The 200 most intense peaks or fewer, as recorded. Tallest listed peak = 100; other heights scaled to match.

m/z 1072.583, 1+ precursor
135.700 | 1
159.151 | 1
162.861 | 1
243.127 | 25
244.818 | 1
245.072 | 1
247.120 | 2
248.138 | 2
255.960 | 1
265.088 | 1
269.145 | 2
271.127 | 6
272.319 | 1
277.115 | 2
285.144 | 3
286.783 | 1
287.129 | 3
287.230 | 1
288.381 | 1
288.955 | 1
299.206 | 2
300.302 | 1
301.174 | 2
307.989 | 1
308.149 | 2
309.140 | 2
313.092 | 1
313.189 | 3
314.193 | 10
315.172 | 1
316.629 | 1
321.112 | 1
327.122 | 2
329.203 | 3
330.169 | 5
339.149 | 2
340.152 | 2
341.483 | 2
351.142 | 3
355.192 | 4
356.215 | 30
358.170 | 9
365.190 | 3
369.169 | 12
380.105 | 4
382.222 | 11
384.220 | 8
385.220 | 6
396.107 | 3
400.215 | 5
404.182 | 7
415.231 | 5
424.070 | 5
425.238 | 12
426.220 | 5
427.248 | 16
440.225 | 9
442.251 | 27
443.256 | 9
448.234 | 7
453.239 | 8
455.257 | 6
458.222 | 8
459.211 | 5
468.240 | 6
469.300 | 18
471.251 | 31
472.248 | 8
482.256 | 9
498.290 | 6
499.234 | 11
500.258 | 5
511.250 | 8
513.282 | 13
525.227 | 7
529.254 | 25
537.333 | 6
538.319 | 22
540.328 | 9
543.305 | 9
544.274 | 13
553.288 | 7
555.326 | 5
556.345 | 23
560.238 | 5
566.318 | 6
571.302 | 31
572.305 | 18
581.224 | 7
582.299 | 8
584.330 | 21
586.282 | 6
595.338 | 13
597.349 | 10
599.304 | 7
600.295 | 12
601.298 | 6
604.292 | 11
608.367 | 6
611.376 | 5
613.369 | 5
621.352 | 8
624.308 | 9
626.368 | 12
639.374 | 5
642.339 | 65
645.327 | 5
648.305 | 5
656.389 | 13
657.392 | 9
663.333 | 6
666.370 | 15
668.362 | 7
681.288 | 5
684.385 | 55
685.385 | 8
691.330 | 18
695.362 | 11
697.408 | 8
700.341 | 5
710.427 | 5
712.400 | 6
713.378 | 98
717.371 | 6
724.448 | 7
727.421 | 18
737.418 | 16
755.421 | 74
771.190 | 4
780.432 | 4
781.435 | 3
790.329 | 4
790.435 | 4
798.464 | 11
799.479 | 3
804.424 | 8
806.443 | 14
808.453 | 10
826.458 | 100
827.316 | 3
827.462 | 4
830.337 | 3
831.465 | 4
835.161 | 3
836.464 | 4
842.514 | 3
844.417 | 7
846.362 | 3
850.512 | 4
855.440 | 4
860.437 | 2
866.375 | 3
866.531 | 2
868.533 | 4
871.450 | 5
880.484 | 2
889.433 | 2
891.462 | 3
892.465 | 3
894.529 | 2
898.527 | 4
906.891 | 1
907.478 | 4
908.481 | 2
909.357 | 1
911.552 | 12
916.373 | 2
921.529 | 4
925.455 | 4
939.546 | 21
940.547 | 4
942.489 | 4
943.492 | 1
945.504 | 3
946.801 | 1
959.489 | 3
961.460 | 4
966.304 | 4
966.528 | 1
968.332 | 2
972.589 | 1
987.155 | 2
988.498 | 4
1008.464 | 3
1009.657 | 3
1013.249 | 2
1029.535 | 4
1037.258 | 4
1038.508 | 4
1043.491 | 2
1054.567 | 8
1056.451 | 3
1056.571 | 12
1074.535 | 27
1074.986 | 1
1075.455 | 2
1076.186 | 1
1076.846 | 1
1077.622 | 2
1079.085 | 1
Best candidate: IEIISGAAALD, probability 99%
Modifications: none; Chemical formula: C47H81N11O17; Monoisotopic mass: 1071.5812 Da; Backbone bonds with an ion: 8 of 10; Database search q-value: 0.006; Protein: ATP synthase F(1) complex subunit gamma, mitochondrial (ATP5F1C, P36542); Measured neutral mass: 1071.576 Da
Matched peaks: 604.292 is y7; 717.371 is y8; 959.489 is y10; 243.127 is b2; 356.215 is b3; 469.300 is b4; 684.385 is b7; 755.421 is b8; 826.458 is b9; 939.546 is b10; 586.282 is y7-18; 538.319 is b5-18; 595.338 is b6-18; 666.370 is b7-18; 737.418 is b8-18; 808.453 is b9-18; 921.529 is b10-18; 656.389 is a7; 727.421 is a8; 798.464 is a9; 911.552 is a10; 1054.567 is precursor-18; 287.129 is int SGAA; 657.392 is a7 M+1; 685.385 is b7 M+1; 799.479 is a9 M+1; 827.462 is b9 M+1; 940.547 is b10 M+1

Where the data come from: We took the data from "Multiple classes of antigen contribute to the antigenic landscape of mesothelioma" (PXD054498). Organism: Homo sapiens. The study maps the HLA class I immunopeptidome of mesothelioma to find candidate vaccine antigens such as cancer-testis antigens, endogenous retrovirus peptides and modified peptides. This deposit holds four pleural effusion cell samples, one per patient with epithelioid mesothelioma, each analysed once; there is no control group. Sample conditions: material: pleural effusion cells; clinical group: epithelioid malignant pleural mesothelioma; extract: HLA class I peptides (W6/32 immunoprecipitation). The samples were not digested with a protease. Measurements were performed with Bruker Daltonics timsTOF series as the instrument.